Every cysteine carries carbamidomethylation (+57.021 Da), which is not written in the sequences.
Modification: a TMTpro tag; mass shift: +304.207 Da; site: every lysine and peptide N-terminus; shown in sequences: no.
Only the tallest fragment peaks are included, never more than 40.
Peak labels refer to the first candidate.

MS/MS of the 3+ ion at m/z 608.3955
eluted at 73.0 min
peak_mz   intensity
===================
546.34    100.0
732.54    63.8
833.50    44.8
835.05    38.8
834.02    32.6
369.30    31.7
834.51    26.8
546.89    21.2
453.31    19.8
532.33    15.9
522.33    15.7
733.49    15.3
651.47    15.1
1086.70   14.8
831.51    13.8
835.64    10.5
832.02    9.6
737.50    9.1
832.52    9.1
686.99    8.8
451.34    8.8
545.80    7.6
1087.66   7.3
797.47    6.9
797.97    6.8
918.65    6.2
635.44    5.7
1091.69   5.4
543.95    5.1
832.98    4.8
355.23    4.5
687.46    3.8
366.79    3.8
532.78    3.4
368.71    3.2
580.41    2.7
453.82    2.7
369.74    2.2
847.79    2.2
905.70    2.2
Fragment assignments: 451.34 (y1 +K), 522.33 (y2 +A), 635.44 (y3 +L), 732.54 (y4 +P), 366.79 (y4++), 918.65 (y5 +W), 1086.70 (y7 +PA), 543.95 (y7++), 737.50 (b1 +K), 369.30 (b1++), 905.70 (b3 +PA), 453.31 (b3++), 1091.69 (b4 +W), 546.34 (b4++), 651.47 (b6++ +PL), 686.99 (b7++ +A), 733.49 (y4 iso1), 1087.66 (y7 iso1)
First choice: KPAWPLAK
Chance of being right: 0.99
Not ruled out: -
Modified residues: only the fixed ones | Molecular formula: C69[13C]21H146N14[15N]6O18 | Calculated monoisotopic mass: 1822.1651 Da | Error: -0.2 ppm | Bonds covered: 6 of 7 | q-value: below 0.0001 | Source protein: TraB protein (KY5_2571, A0A291Q7A6) | Organism: Streptomyces formicae | Observed mass: 1822.165 Da | Order not shown by the fragments: P2-A3

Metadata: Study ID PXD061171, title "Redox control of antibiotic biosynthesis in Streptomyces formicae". The material is from Streptomyces formicae. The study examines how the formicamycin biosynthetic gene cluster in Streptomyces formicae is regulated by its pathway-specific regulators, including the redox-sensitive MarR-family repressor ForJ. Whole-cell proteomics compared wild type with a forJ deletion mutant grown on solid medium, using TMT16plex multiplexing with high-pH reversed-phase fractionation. Conditions of this sample: material: whole-cell biomass; medium: SFM agar; time: 5 days growth. Proteolysis: trypsin. The instrument in this experiment was Orbitrap Eclipse; ions were fragmented by CID. MS2 resolution: low (0.5 m/z tolerance).